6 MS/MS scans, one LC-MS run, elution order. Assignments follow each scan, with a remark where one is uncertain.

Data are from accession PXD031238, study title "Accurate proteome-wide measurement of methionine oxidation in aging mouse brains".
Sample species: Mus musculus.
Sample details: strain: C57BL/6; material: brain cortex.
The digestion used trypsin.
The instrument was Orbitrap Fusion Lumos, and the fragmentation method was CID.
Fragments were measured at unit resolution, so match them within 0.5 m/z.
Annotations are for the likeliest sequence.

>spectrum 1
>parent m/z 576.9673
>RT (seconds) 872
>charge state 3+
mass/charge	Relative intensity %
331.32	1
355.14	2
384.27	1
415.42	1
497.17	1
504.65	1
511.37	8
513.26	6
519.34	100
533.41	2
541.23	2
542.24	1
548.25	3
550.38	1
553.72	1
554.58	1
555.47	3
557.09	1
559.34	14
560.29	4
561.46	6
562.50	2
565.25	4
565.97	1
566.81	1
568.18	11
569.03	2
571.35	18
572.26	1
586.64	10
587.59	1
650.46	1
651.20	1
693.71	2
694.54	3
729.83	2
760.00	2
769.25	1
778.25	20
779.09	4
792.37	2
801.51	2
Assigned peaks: none made
Proposed sequence: no confident match
Precursor neutral mass: 1727.880 Da

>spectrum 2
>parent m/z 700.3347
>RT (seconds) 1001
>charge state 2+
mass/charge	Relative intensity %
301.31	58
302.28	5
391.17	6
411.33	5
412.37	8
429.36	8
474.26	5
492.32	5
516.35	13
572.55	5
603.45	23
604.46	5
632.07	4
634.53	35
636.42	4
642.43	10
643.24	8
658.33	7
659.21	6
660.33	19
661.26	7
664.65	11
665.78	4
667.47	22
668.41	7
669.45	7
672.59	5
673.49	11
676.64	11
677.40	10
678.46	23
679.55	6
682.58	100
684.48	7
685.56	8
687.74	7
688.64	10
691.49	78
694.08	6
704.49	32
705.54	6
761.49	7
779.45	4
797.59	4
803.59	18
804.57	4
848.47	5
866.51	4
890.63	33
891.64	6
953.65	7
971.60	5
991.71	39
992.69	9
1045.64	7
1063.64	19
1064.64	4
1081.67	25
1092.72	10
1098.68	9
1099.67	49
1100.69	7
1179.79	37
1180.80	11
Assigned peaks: none made
Proposed sequence: unassigned
Precursor neutral mass: 1398.655 Da

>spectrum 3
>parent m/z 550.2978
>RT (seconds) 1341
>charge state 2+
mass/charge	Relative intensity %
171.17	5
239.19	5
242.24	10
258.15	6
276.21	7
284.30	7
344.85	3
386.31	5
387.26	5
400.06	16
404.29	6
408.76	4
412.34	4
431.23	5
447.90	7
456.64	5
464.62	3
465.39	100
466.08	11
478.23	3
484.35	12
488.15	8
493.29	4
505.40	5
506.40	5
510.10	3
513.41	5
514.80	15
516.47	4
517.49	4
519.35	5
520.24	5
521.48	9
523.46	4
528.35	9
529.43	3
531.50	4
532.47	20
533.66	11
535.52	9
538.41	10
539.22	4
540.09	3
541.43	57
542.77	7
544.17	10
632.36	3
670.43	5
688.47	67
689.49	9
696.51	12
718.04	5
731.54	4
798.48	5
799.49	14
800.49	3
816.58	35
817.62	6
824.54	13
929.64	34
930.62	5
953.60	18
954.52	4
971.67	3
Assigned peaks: 404.29 is y3 +QEK, 688.47 is y5 +HF, 344.85 is y5^2, 816.58 is y6 +Q, 929.64 is y7 +I, 465.39 is y7^2, 514.80 is y8^2 +V, 171.17 is b2 +AV, 284.30 is b3 +I, 412.34 is b4 +Q, 696.51 is b6 +HF, 824.54 is b7 +Q, 953.60 is b8 +E, 386.31 is y3-H2O, 387.26 is y3-NH3, 670.43 is y5-H2O, 798.48 is y6-H2O, 799.49 is y6-NH3, 400.06 is y6-H2O^2, 531.50 is b5-H2O, 532.47 is b5-NH3, 521.48 is a5, 541.43 is parent-H2O^2, 689.49 is y5 isotope, 800.49 is y6-NH3 isotope, 817.62 is y6 isotope, 930.62 is y7 isotope, 954.52 is b8 isotope
Proposed sequence: AVIQHFQEK
Chance of being right: 95%
PTMs: none
Error: -1.0 ppm
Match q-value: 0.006
Organism: Mus musculus
Precursor neutral mass: 1098.581 Da
Order taken from the database: H5-F6

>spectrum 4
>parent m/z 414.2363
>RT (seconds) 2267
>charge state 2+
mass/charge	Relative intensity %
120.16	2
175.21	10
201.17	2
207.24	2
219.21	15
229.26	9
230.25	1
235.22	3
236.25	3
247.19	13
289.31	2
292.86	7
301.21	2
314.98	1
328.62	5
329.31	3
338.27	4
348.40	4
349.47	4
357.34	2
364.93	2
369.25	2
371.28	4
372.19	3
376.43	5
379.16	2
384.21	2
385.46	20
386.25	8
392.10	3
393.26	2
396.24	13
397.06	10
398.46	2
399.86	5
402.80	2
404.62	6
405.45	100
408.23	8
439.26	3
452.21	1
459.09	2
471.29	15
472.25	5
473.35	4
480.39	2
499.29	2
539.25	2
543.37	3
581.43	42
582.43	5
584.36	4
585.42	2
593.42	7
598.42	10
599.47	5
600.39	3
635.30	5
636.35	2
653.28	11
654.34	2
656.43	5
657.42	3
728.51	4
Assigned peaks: none made
Proposed sequence: not identified
Precursor neutral mass: 826.458 Da

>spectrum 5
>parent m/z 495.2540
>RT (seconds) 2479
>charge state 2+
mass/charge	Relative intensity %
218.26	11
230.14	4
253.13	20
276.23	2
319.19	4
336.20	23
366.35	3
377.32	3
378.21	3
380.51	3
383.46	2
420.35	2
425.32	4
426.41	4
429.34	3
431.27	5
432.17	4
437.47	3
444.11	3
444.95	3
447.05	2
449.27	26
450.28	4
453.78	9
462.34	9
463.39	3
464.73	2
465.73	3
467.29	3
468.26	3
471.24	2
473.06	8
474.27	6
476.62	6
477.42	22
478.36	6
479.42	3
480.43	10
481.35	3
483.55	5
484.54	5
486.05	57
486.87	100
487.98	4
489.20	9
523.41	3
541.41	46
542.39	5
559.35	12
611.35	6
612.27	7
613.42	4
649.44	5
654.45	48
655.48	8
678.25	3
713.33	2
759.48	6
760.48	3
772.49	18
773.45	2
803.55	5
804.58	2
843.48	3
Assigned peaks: none made
Proposed sequence: none found
Precursor neutral mass: 988.493 Da

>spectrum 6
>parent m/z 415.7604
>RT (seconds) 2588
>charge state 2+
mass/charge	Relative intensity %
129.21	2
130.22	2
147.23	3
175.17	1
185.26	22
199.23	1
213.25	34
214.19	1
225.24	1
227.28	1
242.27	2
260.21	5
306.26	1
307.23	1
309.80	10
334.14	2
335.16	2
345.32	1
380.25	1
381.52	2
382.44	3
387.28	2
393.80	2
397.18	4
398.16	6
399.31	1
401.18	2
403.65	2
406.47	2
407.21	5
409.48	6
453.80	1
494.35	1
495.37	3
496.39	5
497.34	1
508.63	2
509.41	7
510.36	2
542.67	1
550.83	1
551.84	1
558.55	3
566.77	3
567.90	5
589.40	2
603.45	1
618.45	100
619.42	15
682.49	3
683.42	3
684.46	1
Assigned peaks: 147.23 is y1 +K, 260.21 is y2 +I, 618.45 is y5 +PNF, 309.80 is y5^2, 213.25 is b2 +IV, 242.27 is y2-H2O, 185.26 is a2, 619.42 is y5 isotope
Proposed sequence: IVPNFIK
Chance of being right: 55%
Precursor neutral mass: 829.506 Da